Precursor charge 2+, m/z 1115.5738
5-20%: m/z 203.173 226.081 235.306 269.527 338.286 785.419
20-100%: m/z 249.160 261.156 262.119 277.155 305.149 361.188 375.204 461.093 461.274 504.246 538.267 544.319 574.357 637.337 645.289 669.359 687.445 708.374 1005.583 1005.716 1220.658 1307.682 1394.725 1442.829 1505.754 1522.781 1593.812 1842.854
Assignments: a2 (249.160), y2 (261.156), internal-FN (262.119), b2 (277.155), internal-FNV (361.188), internal-LFN (375.204), y4 (461.274), b4 (538.267), y5 (574.357), b5 (637.337), y6 (687.445), b6 (708.374), y10 (1220.658), y11 (1307.682), y12 (1394.725), y13-NH3 (1505.754), y13 (1522.781), y14 (1593.812)
Sequence: YLFNVAQSSEEQFILSINK
Match probability: 99%
Intensity explained: 70%; Order not shown by the fragments: Y1-L2, F3-N4, E10-F13, S16-I17, N18-K19

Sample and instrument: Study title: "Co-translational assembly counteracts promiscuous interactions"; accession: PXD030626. Sample from Saccharomyces cerevisiae. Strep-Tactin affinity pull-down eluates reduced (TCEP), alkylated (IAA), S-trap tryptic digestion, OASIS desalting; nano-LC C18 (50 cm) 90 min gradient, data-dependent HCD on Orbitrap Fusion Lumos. Experimental condition: material: affinity pull-down eluate. The digesting enzyme was trypsin. Run on Orbitrap Fusion Lumos. Fragment m/z values are singly charged equivalents where a charge could be assigned, and as recorded otherwise.